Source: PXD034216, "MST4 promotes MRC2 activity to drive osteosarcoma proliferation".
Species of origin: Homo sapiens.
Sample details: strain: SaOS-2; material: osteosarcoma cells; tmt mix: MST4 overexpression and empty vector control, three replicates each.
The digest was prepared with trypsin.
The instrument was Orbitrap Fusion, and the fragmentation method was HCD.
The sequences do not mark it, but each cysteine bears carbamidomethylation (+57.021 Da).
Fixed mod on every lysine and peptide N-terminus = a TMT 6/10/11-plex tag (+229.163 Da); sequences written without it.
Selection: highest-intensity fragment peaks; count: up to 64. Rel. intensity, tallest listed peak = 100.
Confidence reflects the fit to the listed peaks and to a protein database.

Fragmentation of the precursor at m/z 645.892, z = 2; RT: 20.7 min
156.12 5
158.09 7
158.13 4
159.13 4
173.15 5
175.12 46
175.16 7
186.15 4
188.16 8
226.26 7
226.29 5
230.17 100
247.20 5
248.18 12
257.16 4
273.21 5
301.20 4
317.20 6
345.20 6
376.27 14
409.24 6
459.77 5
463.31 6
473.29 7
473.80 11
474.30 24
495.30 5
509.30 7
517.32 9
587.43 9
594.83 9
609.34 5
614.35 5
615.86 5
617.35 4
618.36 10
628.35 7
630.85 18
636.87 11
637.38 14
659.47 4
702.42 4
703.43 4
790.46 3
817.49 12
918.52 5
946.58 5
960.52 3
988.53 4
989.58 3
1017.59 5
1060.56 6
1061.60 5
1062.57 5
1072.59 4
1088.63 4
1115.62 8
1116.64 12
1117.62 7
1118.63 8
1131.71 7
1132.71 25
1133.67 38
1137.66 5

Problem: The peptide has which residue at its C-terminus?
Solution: Arginine (R)

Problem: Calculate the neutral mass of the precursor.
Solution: M = (m/z − 1.00728) × 2 = 1289.769 Da.

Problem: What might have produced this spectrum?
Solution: DKDTVVR
Reliability: 85%

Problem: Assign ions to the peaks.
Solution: 230.17 tag ion | 175.12 y1 | 474.30 y4 | 637.38 precursor-NH3++ | 817.49 b3 | 473.80 y6++ | 158.09 y1-NH3 | 509.30 b5++ | 345.20 b1 | 317.20 a1 | 459.77 b4++ | 1017.59 b5 | 946.58 y6 | 257.16 y2-NH3

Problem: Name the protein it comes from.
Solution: Tubulin-specific chaperone D (TBCD, Q9BTW9), residues 371 to 377.